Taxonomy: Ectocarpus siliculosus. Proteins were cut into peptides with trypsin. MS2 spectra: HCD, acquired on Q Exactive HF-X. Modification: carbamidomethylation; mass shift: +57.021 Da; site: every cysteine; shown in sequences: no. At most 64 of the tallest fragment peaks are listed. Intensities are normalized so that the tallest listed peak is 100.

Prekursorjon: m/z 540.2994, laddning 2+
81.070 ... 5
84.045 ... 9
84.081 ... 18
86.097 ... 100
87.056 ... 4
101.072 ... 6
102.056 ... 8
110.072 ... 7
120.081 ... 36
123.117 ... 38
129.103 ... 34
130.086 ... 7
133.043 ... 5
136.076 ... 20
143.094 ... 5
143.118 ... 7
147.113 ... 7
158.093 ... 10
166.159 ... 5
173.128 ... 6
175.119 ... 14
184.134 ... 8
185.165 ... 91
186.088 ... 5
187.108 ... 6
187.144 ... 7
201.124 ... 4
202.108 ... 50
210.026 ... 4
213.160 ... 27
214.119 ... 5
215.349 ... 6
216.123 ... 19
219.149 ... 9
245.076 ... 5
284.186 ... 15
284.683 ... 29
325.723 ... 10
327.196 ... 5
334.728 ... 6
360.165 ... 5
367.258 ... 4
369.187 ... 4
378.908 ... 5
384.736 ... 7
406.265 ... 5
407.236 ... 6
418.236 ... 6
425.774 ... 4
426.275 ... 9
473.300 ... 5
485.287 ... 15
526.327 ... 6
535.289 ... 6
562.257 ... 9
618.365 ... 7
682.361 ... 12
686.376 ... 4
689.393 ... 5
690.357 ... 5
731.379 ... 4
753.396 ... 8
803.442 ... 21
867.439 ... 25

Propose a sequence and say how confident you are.
1) LVNAFQM[+15.9949]LK (confidence 0.99)

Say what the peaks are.
Imm-Q-17 (84.05) | Imm-K-17 (84.08) | Imm-L/I (86.10) | Imm-N (87.06) | Imm-Q (101.07) | Imm-F (120.08) | y1-18 (129.10) | y1-17 (130.09) | y1 (147.11) | a2 (185.17) | b2 (213.16) | y3 (407.24) | y4 (535.29) | y5-64 (618.37) | y5 (682.36) | y6 (753.40) | y7-64 (803.44) | y7 (867.44)

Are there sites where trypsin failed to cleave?
None were missed.

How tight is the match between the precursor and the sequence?
Calculation gives m/z 540.2995, hence an error of -0.2 ppm.

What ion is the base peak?
Peak m/z 86.097 -> Imm-L/I: the immonium ion of leucine or isoleucine.